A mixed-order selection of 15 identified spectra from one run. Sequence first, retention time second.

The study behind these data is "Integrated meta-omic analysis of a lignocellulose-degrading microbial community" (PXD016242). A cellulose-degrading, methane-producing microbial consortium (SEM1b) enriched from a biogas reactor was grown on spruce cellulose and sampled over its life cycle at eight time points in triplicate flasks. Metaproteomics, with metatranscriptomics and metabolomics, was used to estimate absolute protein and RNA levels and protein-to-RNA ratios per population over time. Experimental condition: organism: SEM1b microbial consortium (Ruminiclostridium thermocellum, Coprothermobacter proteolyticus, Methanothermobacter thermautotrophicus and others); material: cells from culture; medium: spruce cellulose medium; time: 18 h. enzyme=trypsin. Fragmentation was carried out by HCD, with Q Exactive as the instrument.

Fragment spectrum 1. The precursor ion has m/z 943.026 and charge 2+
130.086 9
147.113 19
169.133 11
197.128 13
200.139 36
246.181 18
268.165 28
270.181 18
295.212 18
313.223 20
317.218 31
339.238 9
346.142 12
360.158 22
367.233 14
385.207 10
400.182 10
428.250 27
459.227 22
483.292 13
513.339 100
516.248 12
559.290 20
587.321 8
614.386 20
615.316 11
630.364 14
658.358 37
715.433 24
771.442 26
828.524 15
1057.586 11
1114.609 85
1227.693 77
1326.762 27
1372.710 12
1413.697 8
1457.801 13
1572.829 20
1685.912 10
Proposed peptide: AKLDMVLGNDITTPVAVK (prob. 99%)
Assigned peaks: 147.11 y1 +K, 246.18 y2 +V, 317.22 y3 +A, 513.34 y5 +PV, 614.39 y6 +T, 715.43 y7 +T, 828.52 y8 +I, 1057.59 y10 +ND, 1114.61 y11 +G, 1227.69 y12 +L, 1326.76 y13 +V, 1457.80 y14 +M, 1572.83 y15 +D, 1685.91 y16 +L, 200.14 b2 +AK, 313.22 b3 +L, 428.25 b4 +D, 559.29 b5 +M, 658.36 b6 +V, 771.44 b7 +L, 1372.71 b13, 130.09 y1-17, 295.21 b3-18, 630.36 a6, 169.13 int(PV-28), 197.13 int(PV), 268.17 int(PVA), 270.18 int(VLG), 346.14 int(DMV), 360.16 int(LDM), 367.23 int(PVAV), 400.18 int(LGND), 459.23 int(LDMV)
Retention time: 26.4 min

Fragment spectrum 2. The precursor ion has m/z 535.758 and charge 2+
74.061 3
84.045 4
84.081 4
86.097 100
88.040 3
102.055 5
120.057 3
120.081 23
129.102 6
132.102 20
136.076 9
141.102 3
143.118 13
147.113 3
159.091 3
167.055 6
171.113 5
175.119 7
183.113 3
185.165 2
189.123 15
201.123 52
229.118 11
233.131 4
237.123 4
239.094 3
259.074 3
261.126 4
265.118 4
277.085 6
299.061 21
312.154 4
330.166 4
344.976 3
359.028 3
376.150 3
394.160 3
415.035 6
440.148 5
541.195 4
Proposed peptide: DLTYEM[Oxidation]LGL (prob. 99%)
Assigned peaks: 132.10 y1 +L, 189.12 y2 +G, 229.12 b2 +DL, 330.17 b3 +T, 171.11 y2-18, 312.15 b3-18, 88.04 a1, 201.12 a2, 233.13 int(M[Oxidation]L-28), 237.12 int(TY-28), 259.07 int(EM[Oxidation]-18), 261.13 int(M[Oxidation]L), 265.12 int(TY), 277.09 int(EM[Oxidation]), 376.15 int(TYE-18), 394.16 int(TYE), 440.15 int(YEM[Oxidation]), 541.20 int(TYEM[Oxidation]), 74.06 immonium T, 84.05 immonium E-18, 86.10 immonium L/I, 102.06 immonium E, 136.08 immonium Y
Retention time: 48.4 min

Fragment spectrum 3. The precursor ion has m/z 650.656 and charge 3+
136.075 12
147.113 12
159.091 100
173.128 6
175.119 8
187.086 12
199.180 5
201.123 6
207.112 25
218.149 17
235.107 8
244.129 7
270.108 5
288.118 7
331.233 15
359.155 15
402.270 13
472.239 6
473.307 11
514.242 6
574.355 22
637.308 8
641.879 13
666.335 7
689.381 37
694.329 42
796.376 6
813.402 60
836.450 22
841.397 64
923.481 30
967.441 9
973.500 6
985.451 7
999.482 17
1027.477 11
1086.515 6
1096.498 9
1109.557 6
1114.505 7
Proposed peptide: RPGYYGFWSFDTAALAK (prob. 99%)
Assigned peaks: 147.11 y1 +K, 218.15 y2 +A, 331.23 y3 +L, 402.27 y4 +A, 473.31 y5 +A, 574.36 y6 +T, 689.38 y7 +D, 836.45 y8 +F, 923.48 y9 +S, 1109.56 y10 +W, 637.31 b5, 694.33 b6 +G, 841.40 b7 +F, 1027.48 b8 +W, 514.24 b8^2, 1114.51 b9 +S, 201.12 y2-17, 1096.50 b9-18, 666.34 a6, 813.40 a7, 999.48 a8, 1086.52 a9, 207.11 int(SF-28), 235.11 int(SF), 244.13 int(TAA), 270.11 int(DTA-18), 288.12 int(DTA), 359.16 int(DTAA), 136.08 immonium Y, 159.09 immonium W
Retention time: 34.0 min

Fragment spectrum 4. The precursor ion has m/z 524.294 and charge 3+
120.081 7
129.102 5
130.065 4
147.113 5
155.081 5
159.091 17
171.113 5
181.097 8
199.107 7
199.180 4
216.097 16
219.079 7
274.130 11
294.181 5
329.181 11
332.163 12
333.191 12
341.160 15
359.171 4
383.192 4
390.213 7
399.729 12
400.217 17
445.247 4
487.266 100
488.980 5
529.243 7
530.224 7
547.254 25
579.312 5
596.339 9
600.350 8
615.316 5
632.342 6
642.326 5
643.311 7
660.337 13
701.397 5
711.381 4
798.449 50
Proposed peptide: TNLAM[Oxidation]LIPTIPGWK (prob. 99%)
Assigned peaks: 147.11 y1 +K, 333.19 y2 +W, 390.21 y3 +G, 487.27 y4 +P, 600.35 y5 +I, 701.40 y6 +T, 798.45 y7 +P, 399.73 y7^2, 216.10 b2 +TN, 329.18 b3 +L, 400.22 b4 +A, 547.25 b5 +M[Oxidation], 660.34 b6 +L, 129.10 y1-18, 383.19 b4-17, 529.24 b5-18, 530.22 b5-17, 596.34 b6-64, 642.33 b6-18, 643.31 b6-17, 632.34 a6, 155.08 int(PG), 171.11 int(PT-28), 181.10 int(PT-18), 199.11 int(PT), 219.08 int(AM[Oxidation]), 332.16 int(LAM[Oxidation]), 341.16 int(PGW), 445.25 int(LAM[Oxidation]L), 159.09 immonium W
Retention time: 46.9 min

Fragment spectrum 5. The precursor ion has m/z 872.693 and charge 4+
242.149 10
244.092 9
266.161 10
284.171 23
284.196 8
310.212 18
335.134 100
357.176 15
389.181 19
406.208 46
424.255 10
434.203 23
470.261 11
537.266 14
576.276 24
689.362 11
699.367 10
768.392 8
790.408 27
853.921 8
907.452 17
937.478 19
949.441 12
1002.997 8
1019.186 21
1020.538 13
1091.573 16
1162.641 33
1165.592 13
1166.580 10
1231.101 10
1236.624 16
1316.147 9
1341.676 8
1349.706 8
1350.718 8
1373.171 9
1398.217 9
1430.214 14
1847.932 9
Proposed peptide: YGNVPVINGLTDLM[Oxidation]HPC[Carbamidomethyl]QILADLFTIYEHK (prob. 99%)
Assigned peaks: 284.17 y2 +HK, 576.28 y4 +YE, 689.36 y5 +I, 790.41 y6 +T, 937.48 y7 +F, 1165.59 y9 +DL, 1236.62 y10 +A, 1349.71 y11 +L, 1847.93 y15, 1231.10 y20^2, 1316.15 y22^2 +GL, 1373.17 y23^2 +N, 335.13 b3 +YGN, 434.20 b4 +V, 949.44 b17^2, 266.16 y2-18, 406.21 a4, 242.15 int(QI), 310.21 int(PVI), 424.26 int(PVIN), 1350.72 y11 M+1
Retention time: 61.5 min

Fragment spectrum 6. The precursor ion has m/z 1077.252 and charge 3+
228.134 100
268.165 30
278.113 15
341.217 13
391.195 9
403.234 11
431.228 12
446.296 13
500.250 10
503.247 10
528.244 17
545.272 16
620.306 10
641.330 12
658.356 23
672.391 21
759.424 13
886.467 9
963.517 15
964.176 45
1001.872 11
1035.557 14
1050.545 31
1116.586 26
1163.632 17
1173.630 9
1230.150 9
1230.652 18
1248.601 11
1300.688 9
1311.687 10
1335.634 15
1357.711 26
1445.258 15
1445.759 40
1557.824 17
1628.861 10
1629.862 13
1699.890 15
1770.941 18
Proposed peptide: INLPGLYNIYNALAAASLGHLSGFSPESLVK (prob. 99%)
Assigned peaks: 446.30 y4, 672.39 y6 +PE, 759.42 y7 +S, 963.52 y9 +GF, 1050.55 y10 +S, 1163.63 y11 +L, 1300.69 y12 +H, 1357.71 y13 +G, 1557.82 y15 +SL, 1628.86 y16 +A, 1699.89 y17 +A, 1770.94 y18 +A, 1116.59 y22^2, 1230.15 y24^2 +NI, 1311.69 y25^2 +Y, 1445.26 y28^2 +PGL, 228.13 b2 +IN, 341.22 b3 +L, 268.17 int(LPG), 278.11 int(YN), 391.20 int(LYN), 431.23 int(PGLY), 545.27 int(PGLYN), 658.36 int(PGLYNI), 1230.65 y24^2 M+1, 1445.76 y28^2 M+1, 1629.86 y16 M+1
Retention time: 64.7 min

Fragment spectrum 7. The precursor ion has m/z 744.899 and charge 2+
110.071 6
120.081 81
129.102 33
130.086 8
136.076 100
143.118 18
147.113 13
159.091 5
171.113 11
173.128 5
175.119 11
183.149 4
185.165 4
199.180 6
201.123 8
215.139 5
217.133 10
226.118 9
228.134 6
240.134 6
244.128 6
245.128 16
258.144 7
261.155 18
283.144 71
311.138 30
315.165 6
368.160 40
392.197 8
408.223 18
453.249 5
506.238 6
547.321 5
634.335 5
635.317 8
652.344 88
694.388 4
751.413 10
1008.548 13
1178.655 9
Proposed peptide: YFGLGSLVPFFNK (prob. 99%)
Assigned peaks: 147.11 y1 +K, 261.16 y2 +N, 408.22 y3 +F, 652.34 y5 +PF, 751.41 y6 +V, 1008.55 y9 +GSL, 1178.66 y11 +GL, 311.14 b2 +YF, 368.16 b3 +G, 129.10 y1-18, 130.09 y1-17, 244.13 y2-17, 635.32 y5-17, 283.14 a2, 143.12 int(GL-28), 171.11 int(GL), 173.13 int(SL-28), 201.12 int(SL), 217.13 int(PF-28), 228.13 int(GLG), 240.13 int(LGS-18), 245.13 int(PF), 258.14 int(LGS), 315.17 int(GLGS), 392.20 int(PFF), 506.24 int(PFFN), 120.08 immonium F, 136.08 immonium Y
Retention time: 54.1 min

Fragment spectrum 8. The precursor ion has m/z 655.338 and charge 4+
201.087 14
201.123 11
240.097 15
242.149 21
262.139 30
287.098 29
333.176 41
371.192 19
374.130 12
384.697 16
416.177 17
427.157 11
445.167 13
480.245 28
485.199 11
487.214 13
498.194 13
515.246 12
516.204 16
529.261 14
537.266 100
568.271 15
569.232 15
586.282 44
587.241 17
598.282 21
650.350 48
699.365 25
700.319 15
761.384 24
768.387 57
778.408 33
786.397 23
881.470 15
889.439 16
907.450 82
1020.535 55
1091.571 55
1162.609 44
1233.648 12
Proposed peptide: AVAESGAISIIGGGDSAAAIEQLGFADK (prob. 99%)
Assigned peaks: 262.14 y2 +DK, 333.18 y3 +A, 480.25 y4 +F, 537.27 y5 +G, 650.35 y6 +L, 778.41 y7 +Q, 907.45 y8 +E, 1020.54 y9 +I, 1091.57 y10 +A, 1162.61 y11 +A, 1233.65 y12 +A, 242.15 b3 +AVA, 371.19 b4 +E, 515.25 b6 +SG, 586.28 b7 +A, 699.37 b8 +I, 786.40 b9 +S, 761.38 y7-17, 889.44 y8-18, 568.27 b7-18, 768.39 b9-18, 881.47 b10-18, 201.09 int(AE), 201.12 int(IS), 287.10 int(GGGD)
Retention time: 46.5 min

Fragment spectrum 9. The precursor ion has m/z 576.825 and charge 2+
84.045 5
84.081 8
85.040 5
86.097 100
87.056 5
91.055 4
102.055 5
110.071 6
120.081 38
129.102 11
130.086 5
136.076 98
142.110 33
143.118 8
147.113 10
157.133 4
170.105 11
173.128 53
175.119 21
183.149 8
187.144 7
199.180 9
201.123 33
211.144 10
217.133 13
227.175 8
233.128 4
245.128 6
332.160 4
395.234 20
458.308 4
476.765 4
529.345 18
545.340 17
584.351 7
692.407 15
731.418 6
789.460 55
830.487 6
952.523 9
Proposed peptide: SLYPFSLLGR (prob. 99%)
Assigned peaks: 175.12 y1 +R, 458.31 y4 +LLG, 545.34 y5 +S, 692.41 y6 +F, 789.46 y7 +P, 395.23 y7^2, 952.52 y8 +Y, 476.77 y8^2, 201.12 b2 +SL, 173.13 a2, 199.18 int(LL-28), 217.13 int(PF-28), 227.18 int(LL), 245.13 int(PF), 332.16 int(PFS), 86.10 immonium L/I, 120.08 immonium F, 136.08 immonium Y
Retention time: 40.6 min

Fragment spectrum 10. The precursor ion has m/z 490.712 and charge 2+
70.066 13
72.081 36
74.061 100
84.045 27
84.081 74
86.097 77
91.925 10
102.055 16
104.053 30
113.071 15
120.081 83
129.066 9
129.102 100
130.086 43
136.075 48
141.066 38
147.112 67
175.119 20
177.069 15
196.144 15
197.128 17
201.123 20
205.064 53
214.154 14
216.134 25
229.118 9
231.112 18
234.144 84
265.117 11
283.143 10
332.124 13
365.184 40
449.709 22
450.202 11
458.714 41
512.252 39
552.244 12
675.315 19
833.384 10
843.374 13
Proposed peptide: M[Oxidation]GTYFMSK (prob. 99%)
Assigned peaks: 147.11 y1 +K, 234.14 y2 +S, 365.18 y3 +M, 512.25 y4 +F, 675.32 y5 +Y, 833.38 y7 +GT, 205.06 b2 +M[Oxidation]G, 129.10 y1-18, 130.09 y1-17, 216.13 y2-18, 141.07 b2-64, 552.24 b5-64, 177.07 a2, 458.71 parent-64^2, 265.12 int(TY), 74.06 immonium T, 84.08 immonium K-17, 104.05 immonium M, 120.08 immonium F, 136.08 immonium Y
Retention time: 14.2 min

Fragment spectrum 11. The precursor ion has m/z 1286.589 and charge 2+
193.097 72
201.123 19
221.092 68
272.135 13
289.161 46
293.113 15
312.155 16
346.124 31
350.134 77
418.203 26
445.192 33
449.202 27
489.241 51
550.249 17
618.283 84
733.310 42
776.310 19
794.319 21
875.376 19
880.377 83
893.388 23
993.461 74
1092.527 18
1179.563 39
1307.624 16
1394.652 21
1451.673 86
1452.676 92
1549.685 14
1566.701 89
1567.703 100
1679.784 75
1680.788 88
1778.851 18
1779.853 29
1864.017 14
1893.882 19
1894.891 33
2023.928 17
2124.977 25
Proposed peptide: GYEVTEDVIDGSQSVIFDEAENR (prob. 99%)
Assigned peaks: 289.16 y2 +NR, 418.20 y3 +E, 489.24 y4 +A, 618.28 y5 +E, 733.31 y6 +D, 880.38 y7 +F, 993.46 y8 +I, 1092.53 y9 +V, 1179.56 y10 +S, 1307.62 y11 +Q, 1394.65 y12 +S, 1451.67 y13 +G, 1566.70 y14 +D, 1679.78 y15 +I, 1778.85 y16 +V, 1893.88 y17 +D, 221.09 b2 +GY, 350.13 b3 +E, 449.20 b4 +V, 550.25 b5 +T, 794.32 b7 +ED, 893.39 b8 +V, 272.14 y2-17, 1549.69 y14-17, 776.31 b7-18, 875.38 b8-18, 193.10 a2, 201.12 int(VT), 293.11 int(YE), 346.12 int(TED), 445.19 int(VTED), 1452.68 y13 M+1, 1567.70 y14 M+1, 1680.79 y15 M+1, 1779.85 y16 M+1, 1894.89 y17 M+1
Retention time: 40.8 min

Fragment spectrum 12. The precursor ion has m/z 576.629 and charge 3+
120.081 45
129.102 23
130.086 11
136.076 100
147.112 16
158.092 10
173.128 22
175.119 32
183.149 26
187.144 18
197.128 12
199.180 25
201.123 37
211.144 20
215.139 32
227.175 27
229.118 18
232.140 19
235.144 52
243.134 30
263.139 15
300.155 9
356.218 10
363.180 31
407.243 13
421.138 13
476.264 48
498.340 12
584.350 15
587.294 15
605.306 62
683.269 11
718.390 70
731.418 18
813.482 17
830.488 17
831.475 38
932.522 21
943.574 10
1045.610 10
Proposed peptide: VYDTGM[Oxidation]ITILEIMGR (prob. 99%)
Assigned peaks: 175.12 y1 +R, 232.14 y2 +G, 363.18 y3 +M, 476.26 y4 +I, 605.31 y5 +E, 718.39 y6 +L, 831.48 y7 +I, 932.52 y8 +T, 1045.61 y9 +I, 263.14 b2 +VY, 683.27 b6, 158.09 y1-17, 587.29 y5-18, 235.14 a2, 187.14 int(IT-28), 197.13 int(IT-18), 199.18 int(IL-28), 215.14 int(IT), 227.18 int(IL), 243.13 int(LE), 356.22 int(ILE), 421.14 int(DTGM[Oxidation]), 136.08 immonium Y
Retention time: 47.5 min

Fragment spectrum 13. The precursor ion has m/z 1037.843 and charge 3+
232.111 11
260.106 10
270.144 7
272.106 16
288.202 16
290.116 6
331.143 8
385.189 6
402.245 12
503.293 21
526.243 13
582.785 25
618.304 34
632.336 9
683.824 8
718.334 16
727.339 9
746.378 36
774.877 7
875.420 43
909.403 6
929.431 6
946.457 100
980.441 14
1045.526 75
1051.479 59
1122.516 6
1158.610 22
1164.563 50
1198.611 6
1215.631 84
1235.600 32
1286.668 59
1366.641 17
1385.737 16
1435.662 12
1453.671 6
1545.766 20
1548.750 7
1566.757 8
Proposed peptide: GTVVEGHNDAAIAMSLC[Carbamidomethyl]VAGLVAENETNIR (prob. 99%)
Assigned peaks: 288.20 y2 +IR, 402.25 y3 +N, 503.29 y4 +T, 632.34 y5 +E, 746.38 y6 +N, 875.42 y7 +E, 946.46 y8 +A, 1045.53 y9 +V, 1158.61 y10 +L, 1215.63 y11 +G, 1286.67 y12 +A, 1385.74 y13 +V, 1545.77 y14 +C[Carbamidomethyl], 909.40 b9, 980.44 b10 +A, 1051.48 b11 +A, 526.24 b11^2, 1164.56 b12 +I, 582.79 b12^2, 1235.60 b13 +A, 618.30 b13^2, 1366.64 b14 +M, 683.82 b14^2, 1453.67 b15 +S, 727.34 b15^2, 1566.76 b16 +L, 929.43 y8-17, 1198.61 y11-17, 1435.66 b15-18, 718.33 b15-18^2, 1548.75 b16-18, 774.88 b16-18^2, 232.11 int(C[Carbamidomethyl]V-28), 260.11 int(C[Carbamidomethyl]V), 272.11 int(AMS-18), 290.12 int(AMS), 331.14 int(C[Carbamidomethyl]VA)
Retention time: 44.7 min

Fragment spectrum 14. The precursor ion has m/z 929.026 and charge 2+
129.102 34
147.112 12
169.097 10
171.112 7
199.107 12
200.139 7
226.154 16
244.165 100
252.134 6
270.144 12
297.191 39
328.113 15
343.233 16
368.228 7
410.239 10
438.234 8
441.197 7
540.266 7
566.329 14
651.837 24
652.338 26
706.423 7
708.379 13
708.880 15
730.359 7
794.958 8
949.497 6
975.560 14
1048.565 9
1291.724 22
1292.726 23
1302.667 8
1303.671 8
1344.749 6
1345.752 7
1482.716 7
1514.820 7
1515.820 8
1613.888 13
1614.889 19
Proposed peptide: TPAPAKPGAIAPDDIVVPK (prob. 98%)
Assigned peaks: 147.11 y1 +K, 244.17 y2 +P, 343.23 y3 +V, 1291.72 y13, 199.11 b2 +TP, 270.14 b3 +A, 438.23 b5 +PA, 566.33 b6 +K, 975.56 b11, 1302.67 b14 +PDD, 651.84 b14^2, 708.38 b15^2 +I, 1514.82 b16 +V, 1613.89 b17 +V, 129.10 y1-18, 226.15 y2-18, 252.13 b3-18, 171.11 a2, 410.24 a5, 169.10 int(PA), 200.14 int(AK), 297.19 int(PAK), 328.11 int(PDD), 368.23 int(APAK), 441.20 int(PDDI), 540.27 int(PDDIV), 652.34 b14^2 M+1, 708.88 b15^2 M+1, 1292.73 y13 M+1, 1303.67 b14 M+1, 1515.82 b16 M+1, 1614.89 b17 M+1
Retention time: 18.1 min

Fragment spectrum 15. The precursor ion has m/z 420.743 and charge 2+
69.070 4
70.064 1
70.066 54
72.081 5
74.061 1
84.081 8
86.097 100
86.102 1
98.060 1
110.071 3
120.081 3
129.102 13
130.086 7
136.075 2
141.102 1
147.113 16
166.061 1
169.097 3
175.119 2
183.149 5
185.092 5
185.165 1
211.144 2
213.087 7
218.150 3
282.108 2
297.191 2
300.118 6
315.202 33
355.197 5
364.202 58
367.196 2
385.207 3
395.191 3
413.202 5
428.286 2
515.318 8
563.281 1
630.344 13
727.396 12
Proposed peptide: IPDSLPAK (prob. 90%)
Assigned peaks: 147.11 y1 +K, 218.15 y2 +A, 315.20 y3 +P, 428.29 y4 +L, 515.32 y5 +S, 630.34 y6 +D, 727.40 y7 +P, 364.20 y7^2, 211.14 b2 +IP, 413.20 b4 +DS, 129.10 y1-18, 130.09 y1-17, 297.19 y3-18, 355.20 y7-18^2, 395.19 b4-18, 183.15 a2, 385.21 a4, 141.10 int(PA-28), 169.10 int(PA), 185.09 int(PD-28), 213.09 int(PD), 282.11 int(PDS-18), 300.12 int(PDS), 70.07 immonium P, 84.08 immonium K-17, 86.10 immonium L/I
Retention time: 13.1 min